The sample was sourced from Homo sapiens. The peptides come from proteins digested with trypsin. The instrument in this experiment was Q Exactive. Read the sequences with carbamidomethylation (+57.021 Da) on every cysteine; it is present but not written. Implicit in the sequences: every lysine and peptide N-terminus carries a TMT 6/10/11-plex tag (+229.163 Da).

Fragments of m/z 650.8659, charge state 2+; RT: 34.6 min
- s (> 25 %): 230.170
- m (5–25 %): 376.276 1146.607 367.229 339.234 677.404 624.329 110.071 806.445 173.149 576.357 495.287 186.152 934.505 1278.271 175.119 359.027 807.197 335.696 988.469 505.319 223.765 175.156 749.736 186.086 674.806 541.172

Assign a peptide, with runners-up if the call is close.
{"HQETAEK": "firm, 99%"}

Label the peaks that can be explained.
230.170,cleaved tag
376.276,y_1
367.229,b_1
339.234,a_1
677.404,y_4
624.329,b_3
110.071,imm. H
806.445,y_5
576.357,y_3
495.287,b_2
934.505,y_6
505.319,y_2

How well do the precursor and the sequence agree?
m/z calculated: 650.8667. Resulting error: -1.2 ppm.

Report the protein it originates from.
Follistatin-related protein 1 (FSTL1, Q12841), residues 293 to 299.

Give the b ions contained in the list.
b1, b2 and b3.

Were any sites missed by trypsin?
None were missed.